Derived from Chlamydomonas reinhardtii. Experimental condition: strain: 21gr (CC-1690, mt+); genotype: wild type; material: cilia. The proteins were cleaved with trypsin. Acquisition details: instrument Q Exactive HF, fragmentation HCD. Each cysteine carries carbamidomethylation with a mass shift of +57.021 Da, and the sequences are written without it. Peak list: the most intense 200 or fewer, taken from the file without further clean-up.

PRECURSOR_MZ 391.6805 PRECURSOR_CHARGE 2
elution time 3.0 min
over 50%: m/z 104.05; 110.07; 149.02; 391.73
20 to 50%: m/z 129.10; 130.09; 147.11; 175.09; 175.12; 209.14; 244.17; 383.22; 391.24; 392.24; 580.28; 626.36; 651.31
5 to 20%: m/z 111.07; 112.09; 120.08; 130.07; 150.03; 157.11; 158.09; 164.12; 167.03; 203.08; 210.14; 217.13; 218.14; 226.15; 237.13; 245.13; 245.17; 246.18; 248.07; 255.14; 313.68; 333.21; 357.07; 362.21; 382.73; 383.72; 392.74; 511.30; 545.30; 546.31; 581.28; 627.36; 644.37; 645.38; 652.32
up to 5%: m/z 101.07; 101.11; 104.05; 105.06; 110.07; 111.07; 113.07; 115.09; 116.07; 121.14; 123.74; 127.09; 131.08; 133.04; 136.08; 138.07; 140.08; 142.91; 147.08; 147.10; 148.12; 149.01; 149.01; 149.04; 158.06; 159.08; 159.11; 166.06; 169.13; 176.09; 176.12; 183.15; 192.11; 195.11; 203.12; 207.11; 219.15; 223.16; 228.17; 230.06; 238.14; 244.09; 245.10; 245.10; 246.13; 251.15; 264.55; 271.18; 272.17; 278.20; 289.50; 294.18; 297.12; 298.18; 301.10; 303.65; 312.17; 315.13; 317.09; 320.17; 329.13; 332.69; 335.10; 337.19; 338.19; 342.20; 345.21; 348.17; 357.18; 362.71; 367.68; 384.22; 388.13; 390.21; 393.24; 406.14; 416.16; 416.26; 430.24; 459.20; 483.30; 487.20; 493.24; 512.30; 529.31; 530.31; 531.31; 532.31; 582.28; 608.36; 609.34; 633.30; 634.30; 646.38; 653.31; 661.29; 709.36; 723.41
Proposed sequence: MASCSVK - high
Modified residues: only the fixed ones
Formula: C30H55N9O11S2
Monoisotopic mass: 781.3462 Da
Mass error: +0.3 ppm
Intensity explained: 23%
Bond coverage: 6 of 6
Neutral mass: 781.346 Da
Fragment ions: 147.11: y1 +K | 246.18: y2 +V | 333.21: y3 +S | 493.24: y4 +C | 580.28: y5 +S | 651.31: y6 +A | 203.08: b2 +MA | 129.10: y1-H2O | 130.09: y1-NH3 | 228.17: y2-H2O | 633.30: y6-H2O | 175.09: a2 | 317.09: int. SCS-H2O | 335.10: int. SCS | 406.14: int. ASCS | 101.11: Imm-K | 104.05: Imm-M | 133.04: Imm-C(cam) | 105.06: Imm-M iso1 | 148.12: y1 iso1 | 176.09: a2 iso1 | 581.28: y5 iso1 | 652.32: y6 iso1
Likely co-fragmented peptide: RPVSAPR, charge 2, m/z 391.73; its peaks: 175.12: y1 | 272.17: y2 | 430.24: y4 | 511.30: b5 | 529.31: y5 | 626.36: y6